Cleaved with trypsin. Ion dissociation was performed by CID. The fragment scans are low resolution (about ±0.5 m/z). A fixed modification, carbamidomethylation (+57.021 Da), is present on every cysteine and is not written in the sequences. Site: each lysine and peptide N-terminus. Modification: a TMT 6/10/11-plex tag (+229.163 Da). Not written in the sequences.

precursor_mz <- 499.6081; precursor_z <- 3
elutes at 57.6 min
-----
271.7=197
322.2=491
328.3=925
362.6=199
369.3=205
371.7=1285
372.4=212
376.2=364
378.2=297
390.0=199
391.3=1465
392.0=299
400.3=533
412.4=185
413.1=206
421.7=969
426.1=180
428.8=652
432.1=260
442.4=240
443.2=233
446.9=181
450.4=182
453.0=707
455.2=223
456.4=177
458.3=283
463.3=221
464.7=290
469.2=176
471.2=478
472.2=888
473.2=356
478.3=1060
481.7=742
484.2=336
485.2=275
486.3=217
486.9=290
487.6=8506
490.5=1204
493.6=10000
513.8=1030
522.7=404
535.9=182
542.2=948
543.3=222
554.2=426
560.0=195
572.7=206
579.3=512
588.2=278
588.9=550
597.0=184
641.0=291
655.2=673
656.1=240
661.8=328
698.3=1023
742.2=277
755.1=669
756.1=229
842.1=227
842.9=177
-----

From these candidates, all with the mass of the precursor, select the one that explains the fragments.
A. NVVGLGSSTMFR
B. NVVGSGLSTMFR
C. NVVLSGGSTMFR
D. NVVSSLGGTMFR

It's C: NVVLSGGSTMFR. Matched b and y ions per candidate: 7 for A, 8 for B, 14 for C and 7 for D.

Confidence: 0.99
Fragment annotation: 322.2 y(2), 328.3 b(4) 2+, 371.7 b(5) 2+, 378.2 y(7) 2+, 391.3 b(6)-H2O 2+, 421.7 y(8) 2+, 453.0 y(3), 472.2 b(8) 2+, 478.3 y(9) 2+, 493.6 prec-H2O 3+, 513.8 b(9)-H2O 2+, 542.2 b(3), 543.3 b(3) isotope, 554.2 y(4), 655.2 b(4), 656.1 b(4) isotope, 698.3 y(6), 742.2 b(5), 755.1 y(7), 756.1 y(7) isotope